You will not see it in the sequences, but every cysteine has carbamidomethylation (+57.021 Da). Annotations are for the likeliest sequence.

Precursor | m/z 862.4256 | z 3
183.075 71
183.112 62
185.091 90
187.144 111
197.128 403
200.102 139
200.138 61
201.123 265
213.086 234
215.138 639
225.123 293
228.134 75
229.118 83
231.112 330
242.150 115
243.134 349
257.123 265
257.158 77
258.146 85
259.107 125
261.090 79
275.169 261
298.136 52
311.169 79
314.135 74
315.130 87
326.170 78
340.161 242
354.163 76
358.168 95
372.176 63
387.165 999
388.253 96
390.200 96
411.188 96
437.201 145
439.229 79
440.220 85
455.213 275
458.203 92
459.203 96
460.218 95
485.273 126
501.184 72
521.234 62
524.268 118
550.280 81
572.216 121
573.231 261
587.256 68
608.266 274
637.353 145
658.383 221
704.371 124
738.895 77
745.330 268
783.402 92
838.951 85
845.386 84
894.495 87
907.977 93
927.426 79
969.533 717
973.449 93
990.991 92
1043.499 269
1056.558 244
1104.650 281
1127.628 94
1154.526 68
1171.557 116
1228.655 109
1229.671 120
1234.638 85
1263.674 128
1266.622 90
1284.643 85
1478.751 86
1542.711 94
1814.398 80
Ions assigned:
275.169: y3
390.200: y4
521.234: y5
608.266: y6
745.330: y7
1043.499: y10
1171.557: y11
1284.643: y12
1542.711: y14
243.134: b2
372.176: b3
200.138: y2-H2O
201.123: y2-NH3
258.146: y3-NH3
1154.526: y11-NH3
1266.622: y12-H2O
927.426: y17-NH3²⁺
990.991: y18-H2O²⁺
225.123: b2-H2O
354.163: b3-H2O
455.213: b4-H2O
215.138: a2
Best candidate: ELETLQQTVEELQAQVHSMDGAK selected as M+1
Assignment confidence: 90%
Next best: -
Calculated mass: 2583.2486 Da | Share of listed intensity explained: 31% | Backbone bonds with an ion: 11 of 22 | From protein: GRIP1-associated protein 1 (GRIPAP1, Q4V328) | Protein positions: 500-522 | Observed mass: 2584.255 Da (M+1 peak) | Order not shown by the fragments: E1-L2, T4-V9, A14-V16, G21-K23

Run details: The sample was obtained from Homo sapiens. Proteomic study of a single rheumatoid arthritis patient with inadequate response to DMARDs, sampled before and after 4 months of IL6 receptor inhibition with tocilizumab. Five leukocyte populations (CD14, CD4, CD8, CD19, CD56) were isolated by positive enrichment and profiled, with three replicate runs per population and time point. Experimental condition: clinical group: rheumatoid arthritis; material: CD8+ T cells; treatment: tocilizumab; time: 4 months; method: LC-MS/MS Q Exactive. Enzyme used for proteolysis: trypsin. Precursor fragmentation: HCD.